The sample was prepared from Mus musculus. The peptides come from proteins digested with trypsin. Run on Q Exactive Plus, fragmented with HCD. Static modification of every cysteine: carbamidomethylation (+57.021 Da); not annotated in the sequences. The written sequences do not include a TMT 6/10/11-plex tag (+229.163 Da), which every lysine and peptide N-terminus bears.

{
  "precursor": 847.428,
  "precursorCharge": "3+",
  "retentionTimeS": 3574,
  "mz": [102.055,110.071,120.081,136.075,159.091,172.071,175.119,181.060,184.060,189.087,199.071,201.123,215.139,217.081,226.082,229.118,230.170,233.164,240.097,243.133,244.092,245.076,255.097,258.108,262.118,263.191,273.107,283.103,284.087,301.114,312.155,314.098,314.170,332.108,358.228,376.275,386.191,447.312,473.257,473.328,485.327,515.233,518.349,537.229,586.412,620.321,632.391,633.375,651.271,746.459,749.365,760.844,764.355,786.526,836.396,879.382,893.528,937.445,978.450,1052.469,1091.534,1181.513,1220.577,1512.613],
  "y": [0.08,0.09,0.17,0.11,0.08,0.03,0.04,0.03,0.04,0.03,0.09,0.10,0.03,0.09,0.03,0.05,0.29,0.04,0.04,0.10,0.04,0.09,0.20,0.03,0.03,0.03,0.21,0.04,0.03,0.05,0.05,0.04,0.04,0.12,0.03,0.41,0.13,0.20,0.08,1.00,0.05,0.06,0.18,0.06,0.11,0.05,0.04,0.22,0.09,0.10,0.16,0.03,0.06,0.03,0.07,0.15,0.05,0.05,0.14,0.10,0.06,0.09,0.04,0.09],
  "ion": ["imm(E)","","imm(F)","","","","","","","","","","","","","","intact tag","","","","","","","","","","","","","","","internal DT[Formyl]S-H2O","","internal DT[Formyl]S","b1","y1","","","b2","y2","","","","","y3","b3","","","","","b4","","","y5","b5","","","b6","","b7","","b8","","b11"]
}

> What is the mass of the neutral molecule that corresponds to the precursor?
Mass (neutral) 2539.262 Da, computed as (m/z − 1.00728) × 3.

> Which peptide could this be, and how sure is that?
QDFESTDT[Formyl]SEDIESLIPK
Conf.: very likely, 85%
Runners-up: anything else (long shot, 15%)

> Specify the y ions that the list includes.
y1, y2, y3 and y5.

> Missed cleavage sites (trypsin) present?
Zero missed sites.